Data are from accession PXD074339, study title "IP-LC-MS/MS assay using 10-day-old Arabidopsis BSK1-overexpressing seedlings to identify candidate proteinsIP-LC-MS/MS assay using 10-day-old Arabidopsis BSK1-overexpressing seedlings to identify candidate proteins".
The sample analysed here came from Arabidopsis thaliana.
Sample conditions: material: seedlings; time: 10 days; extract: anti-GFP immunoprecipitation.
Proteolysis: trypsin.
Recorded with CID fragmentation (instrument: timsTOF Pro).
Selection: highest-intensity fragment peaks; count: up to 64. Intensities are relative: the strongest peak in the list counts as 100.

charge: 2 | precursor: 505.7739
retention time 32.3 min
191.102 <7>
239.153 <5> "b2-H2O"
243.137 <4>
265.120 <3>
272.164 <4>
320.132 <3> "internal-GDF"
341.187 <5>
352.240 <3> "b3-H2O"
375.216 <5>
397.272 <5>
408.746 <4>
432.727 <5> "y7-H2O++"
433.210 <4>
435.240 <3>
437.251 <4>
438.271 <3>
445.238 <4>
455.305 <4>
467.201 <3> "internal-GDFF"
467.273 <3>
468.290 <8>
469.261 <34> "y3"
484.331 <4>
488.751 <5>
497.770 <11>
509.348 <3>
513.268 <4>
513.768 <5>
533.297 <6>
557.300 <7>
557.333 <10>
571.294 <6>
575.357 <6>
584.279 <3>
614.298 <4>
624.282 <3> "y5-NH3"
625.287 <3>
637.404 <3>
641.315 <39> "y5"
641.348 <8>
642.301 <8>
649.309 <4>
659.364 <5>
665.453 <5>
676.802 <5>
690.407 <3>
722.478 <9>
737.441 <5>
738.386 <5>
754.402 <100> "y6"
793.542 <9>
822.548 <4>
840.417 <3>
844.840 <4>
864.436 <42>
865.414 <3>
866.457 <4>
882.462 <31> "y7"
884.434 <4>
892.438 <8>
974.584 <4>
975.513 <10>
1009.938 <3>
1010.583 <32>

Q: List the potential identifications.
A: {"KQLGDFFR": "very high, 98%"}